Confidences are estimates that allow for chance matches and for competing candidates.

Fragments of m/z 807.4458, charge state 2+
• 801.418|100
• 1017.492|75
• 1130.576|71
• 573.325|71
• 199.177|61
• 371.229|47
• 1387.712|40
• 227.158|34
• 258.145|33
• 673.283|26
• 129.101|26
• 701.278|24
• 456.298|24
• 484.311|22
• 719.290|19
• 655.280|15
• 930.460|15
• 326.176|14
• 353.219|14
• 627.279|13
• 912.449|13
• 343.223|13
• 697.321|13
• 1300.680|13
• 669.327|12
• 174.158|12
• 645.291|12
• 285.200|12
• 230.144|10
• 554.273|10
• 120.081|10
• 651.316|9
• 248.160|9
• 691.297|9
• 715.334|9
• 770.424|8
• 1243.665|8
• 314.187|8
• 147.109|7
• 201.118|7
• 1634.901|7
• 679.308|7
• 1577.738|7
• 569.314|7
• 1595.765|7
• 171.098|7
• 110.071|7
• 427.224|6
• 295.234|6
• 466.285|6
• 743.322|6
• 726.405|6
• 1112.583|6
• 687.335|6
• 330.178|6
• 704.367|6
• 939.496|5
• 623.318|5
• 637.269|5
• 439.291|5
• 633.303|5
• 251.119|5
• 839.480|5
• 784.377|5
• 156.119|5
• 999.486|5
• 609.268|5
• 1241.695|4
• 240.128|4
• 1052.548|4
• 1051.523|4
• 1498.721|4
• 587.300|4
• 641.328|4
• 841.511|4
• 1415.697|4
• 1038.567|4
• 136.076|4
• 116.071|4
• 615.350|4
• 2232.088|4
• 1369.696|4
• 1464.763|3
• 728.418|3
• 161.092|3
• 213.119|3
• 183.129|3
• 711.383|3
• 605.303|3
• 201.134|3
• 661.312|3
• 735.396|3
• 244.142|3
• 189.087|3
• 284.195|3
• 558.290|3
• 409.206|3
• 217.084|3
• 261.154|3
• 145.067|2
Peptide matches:
  LISGIISEPMPEVTK (prob. 0.99)
Modifications: none; Formula: C72H124N16O23S; Precursor error: +1.5 ppm; Bond coverage: 10 of 14; Residues the ladder does not order: P11-V13, T14-K15
Interpreted peaks:
* 248.160 = y2+
* 573.325 = y5+
* 704.367 = y6+
* 801.418 = y7+
* 930.460 = y8+
* 1017.492 = y9+
* 1130.576 = y10+
* 1243.665 = y11+
* 1300.680 = y12+
* 1387.712 = y13+
* 371.229 = b4+
* 484.311 = b5+
* 129.101 = y1-H2O+
* 687.335 = y6-NH3+
* 912.449 = y8-H2O+
* 999.486 = y9-H2O+
* 1369.696 = y13-H2O+
* 353.219 = b4-H2O+
* 189.087 = int SE-CO
* 217.084 = int SE
* 258.145 = int ISG
* 284.195 = int GII

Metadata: The protein sample was treated with trypsin for digestion.